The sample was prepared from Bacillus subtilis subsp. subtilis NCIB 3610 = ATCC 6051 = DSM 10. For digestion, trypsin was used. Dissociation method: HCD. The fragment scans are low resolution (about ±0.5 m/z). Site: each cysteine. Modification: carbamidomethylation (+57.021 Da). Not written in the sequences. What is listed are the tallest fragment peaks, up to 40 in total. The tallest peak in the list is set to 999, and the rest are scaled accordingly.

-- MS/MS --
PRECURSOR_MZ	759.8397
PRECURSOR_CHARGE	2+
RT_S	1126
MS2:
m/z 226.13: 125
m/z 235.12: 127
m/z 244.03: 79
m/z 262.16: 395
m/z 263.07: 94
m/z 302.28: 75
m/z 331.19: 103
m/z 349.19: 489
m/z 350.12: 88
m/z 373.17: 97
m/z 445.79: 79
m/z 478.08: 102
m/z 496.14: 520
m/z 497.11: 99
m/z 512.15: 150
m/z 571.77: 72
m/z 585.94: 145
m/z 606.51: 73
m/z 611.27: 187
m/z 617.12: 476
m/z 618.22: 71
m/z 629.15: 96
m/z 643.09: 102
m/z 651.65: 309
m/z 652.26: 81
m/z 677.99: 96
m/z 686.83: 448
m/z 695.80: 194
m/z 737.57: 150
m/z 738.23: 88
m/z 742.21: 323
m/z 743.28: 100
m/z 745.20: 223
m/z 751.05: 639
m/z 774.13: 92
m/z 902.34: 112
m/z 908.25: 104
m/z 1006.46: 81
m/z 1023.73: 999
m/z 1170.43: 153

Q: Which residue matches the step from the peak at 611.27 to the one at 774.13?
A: The distance between the peaks is 162.86, which fits the residue mass of tyrosine (Y), 163.06.

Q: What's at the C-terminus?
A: Residue: lysine (K).

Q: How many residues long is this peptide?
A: Number of residues: 12.

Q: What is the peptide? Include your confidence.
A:
  TDREDKYDFSDK 99%

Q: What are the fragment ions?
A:
mz,ion
244.03,y2-H2O
262.16,y2
331.19,y3-H2O
349.19,y3
350.12,y3 isotope
373.17,b3
445.79,b7-H2O²⁺
478.08,y4-H2O
496.14,y4
497.11,y4 isotope
512.15,b8²⁺
585.94,b9²⁺
611.27,y5
617.12,b5
618.22,b5 isotope
651.65,y10²⁺
686.83,b11²⁺
745.20,b6
751.05,parent-H2O²⁺
774.13,y6
902.34,y7
908.25,b7
1006.46,b8-NH3
1170.43,b9

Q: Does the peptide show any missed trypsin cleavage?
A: 2 missed: after R3 and K6.

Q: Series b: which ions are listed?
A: b3, b5, b6, b7, b8, b9 and b11.